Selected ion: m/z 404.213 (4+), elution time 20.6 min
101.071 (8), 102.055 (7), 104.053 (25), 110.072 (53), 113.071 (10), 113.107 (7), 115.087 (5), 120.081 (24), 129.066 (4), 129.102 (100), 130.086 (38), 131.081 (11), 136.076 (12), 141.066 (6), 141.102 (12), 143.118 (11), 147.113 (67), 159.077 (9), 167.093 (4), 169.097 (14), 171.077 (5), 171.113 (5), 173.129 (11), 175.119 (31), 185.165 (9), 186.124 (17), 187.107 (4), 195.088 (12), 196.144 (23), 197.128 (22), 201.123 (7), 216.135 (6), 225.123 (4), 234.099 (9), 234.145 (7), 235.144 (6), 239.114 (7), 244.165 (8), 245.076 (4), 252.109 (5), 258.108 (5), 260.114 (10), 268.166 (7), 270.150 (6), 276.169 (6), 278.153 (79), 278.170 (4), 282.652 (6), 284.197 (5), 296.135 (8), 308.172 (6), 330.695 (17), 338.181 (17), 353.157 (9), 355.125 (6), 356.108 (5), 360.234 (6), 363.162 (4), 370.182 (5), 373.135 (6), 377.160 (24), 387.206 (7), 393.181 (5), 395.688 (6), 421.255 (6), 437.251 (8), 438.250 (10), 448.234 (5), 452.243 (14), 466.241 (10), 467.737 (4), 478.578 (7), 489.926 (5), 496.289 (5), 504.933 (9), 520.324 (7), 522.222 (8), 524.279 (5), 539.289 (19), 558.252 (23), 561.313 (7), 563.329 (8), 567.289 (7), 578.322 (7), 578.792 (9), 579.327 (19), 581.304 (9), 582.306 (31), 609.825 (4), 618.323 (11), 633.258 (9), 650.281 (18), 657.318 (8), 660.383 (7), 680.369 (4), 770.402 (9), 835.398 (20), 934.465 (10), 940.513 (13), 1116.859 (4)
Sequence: TGTHGLLVK(cam)QEDMK
Assignment confidence: 90%
Formula: C68H116N20O23S; Share of listed intensity explained: 47%; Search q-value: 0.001; From protein: Alpha-2-macroglobulin (A2M, P01023)
Fragment ions:
* 147.113 = y(1) +K
* 278.153 = y(2) +M
* 393.181 = y(3) +D
* 522.222 = y(4) +E
* 650.281 = y(5) +Q
* 835.398 = y(6) +K(cam)
* 934.465 = y(7) +V
* 467.737 = y(7)^2
* 524.279 = y(8)^2 +L
* 452.243 = y(11)^3 +HGL
* 504.933 = y(13)^3 +GT
* 159.077 = b(2) +TG
* 567.289 = b(6)
* 680.369 = b(7) +L
* 129.102 = y(1)-18
* 130.086 = y(1)-17
* 633.258 = y(5)-17
* 141.066 = b(2)-18
* 131.081 = a(2)
* 284.197 = int GLL
* 296.135 = int GTH
* 308.172 = int HGL
* 353.157 = int GTHG
* 355.125 = int QED-18
* 373.135 = int QED
* 421.255 = int HGLL
* 558.252 = int K(cam)QED
* 101.071 = immonium Q
* 102.055 = immonium E
* 104.053 = immonium M
* 110.072 = immonium H

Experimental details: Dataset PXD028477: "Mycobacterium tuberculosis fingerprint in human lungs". Organisms in this study: Homo sapiens and Mycobacterium tuberculosis H37Rv. Proof-of-concept study testing whether pulmonary tuberculosis can be diagnosed from exhaled breath condensate (EBC) by detecting Mycobacterium tuberculosis lipids, lipoarabinomannan and proteins. Label-free proteomics compared individual EBCs from smear-positive adult TB patients and culture- or smear-positive children with healthy adults, healthy children and adults with bacterial pneumonia, and followed some children during anti-TB treatment. The sample: material: exhaled breath condensate; extract: total protein, trypsin digest. The proteins had been digested by trypsin. Which instrument? Q Exactive HF-X.